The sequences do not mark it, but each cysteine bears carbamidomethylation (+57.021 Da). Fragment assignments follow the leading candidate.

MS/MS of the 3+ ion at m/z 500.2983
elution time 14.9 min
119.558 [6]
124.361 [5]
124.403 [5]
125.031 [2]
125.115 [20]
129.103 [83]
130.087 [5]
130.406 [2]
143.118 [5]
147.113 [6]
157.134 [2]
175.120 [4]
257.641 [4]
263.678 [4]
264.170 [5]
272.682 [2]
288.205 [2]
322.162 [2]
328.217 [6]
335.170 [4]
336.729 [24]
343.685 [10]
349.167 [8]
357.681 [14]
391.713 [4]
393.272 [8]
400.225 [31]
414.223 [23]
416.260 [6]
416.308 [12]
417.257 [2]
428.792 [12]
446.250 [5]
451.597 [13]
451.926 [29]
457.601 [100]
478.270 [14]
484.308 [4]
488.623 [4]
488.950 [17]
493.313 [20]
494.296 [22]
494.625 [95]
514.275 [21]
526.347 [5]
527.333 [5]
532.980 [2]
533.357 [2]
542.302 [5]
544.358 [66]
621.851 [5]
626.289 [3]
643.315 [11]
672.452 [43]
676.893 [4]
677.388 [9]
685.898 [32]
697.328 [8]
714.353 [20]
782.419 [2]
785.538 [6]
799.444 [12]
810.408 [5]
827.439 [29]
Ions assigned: y1-18 129.10; y1-17 130.09; y1 147.11; b4^2 257.64; y4-17^2 264.17; y4^2 272.68; b5^2 322.16; y5-17^2 328.22; y5^2 336.73; b6-17^2 349.17; b6^2 357.68; y6^2 393.27; b7^2 414.22; y7^2 428.79; y11^3 457.60; b8^2 478.27; y8-18^2 484.31; y8^2 493.31; precursor-18^3 494.30; precursor-17^3 494.63; b4 514.28; y4-18 526.35; y4-17 527.33; b9^2 542.30; y4 544.36; b5-17 626.29; b5 643.32; y5 672.45; b11^2 676.89; y11-17^2 677.39; y11^2 685.90; b6-17 697.33; b6 714.35; y6 785.54; a7 799.44; b7-17 810.41; b7 827.44
Peptide: KNRDEAIKQLRK (prob. 0.90)
Molecular formula: C63H115N23O19
Monoisotopic mass: 1497.8740 Da
Mass error: -0.6 ppm
Share of listed intensity explained: 79%
Protein match: Myosin-9 (MYH9, P35579)
Protein positions: 1631-1642
Protein's organism: Homo sapiens
Precursor neutral mass: 1497.873 Da
Residues the ladder does not order: N2-D4, L10-R11

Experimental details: Taxon: Homo sapiens. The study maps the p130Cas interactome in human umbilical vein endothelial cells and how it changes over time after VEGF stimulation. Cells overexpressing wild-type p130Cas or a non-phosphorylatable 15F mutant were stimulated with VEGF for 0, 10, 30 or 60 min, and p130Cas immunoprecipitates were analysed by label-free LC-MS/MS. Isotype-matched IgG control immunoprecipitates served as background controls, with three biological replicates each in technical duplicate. Sample conditions: strain: HUVEC; material: endothelial cell lysate immunoprecipitate; treatment: VEGF; time: 60 min; method: nanoLC-MS/MS Q Exactive, label-free DDA. Acquired with HCD fragmentation.